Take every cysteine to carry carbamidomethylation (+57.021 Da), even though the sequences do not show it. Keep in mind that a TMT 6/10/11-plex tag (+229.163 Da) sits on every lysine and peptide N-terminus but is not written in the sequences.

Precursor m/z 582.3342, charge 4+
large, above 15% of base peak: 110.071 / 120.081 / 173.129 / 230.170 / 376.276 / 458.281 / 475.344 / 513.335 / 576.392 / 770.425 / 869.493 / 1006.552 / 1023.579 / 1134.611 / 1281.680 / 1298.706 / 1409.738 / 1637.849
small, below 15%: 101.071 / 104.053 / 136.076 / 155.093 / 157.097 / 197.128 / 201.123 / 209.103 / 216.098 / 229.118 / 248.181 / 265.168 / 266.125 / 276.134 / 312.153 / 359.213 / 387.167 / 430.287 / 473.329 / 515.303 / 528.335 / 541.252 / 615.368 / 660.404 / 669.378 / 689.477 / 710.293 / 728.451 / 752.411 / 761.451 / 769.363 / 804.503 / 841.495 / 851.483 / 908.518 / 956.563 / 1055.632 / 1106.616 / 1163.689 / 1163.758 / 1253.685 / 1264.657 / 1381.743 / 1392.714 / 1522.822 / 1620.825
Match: EVPNTVHQFQLDITVK - 0.99
PTMs: only the fixed ones | Calculated mass: 2325.3098 Da | Precursor mass error: -0.9 ppm | Explained intensity: 81% | Bonds covered: 14 of 15 | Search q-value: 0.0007 | Organism: Homo sapiens
Peak assignments: 101.071 Imm-Q, 110.071 Imm-H, 120.081 Imm-F, 173.129 internal TV-28, 197.128 internal VP, 201.123 internal TV, 216.098 internal NT, 229.118 internal LD, 230.170 tag ion, 266.125 internal HQ, 276.134 internal QF, 359.213 b1, 376.276 y1, 430.287 a2, 458.281 b2, 475.344 y2, 541.252 internal HQFQ, 576.392 y3, 669.378 b4, 689.477 y4, 752.411 b5-18, 770.425 b5, 804.503 y5, 841.495 a6, 851.483 b6-18, 869.493 b6, 1006.552 b7, 1106.616 a8, 1134.611 b8, 1253.685 a9, 1264.657 b9-17, 1281.680 b9, 1381.743 a10, 1392.714 b10-17, 1409.738 b10, 1522.822 b11, 1620.825 b12-17, 1637.849 b12

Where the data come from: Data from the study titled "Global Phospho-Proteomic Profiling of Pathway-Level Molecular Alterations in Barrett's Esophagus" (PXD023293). Sample: Homo sapiens. The sample: material: esophageal biopsy; multiplexed: Barrett's esophagus, paired adjacent normal and non-Barrett's control biopsies. Protease: trypsin. The experiment used Q Exactive HF-X as its mass spectrometer. The software merged each recognised isotope cluster into one peak at charge 1.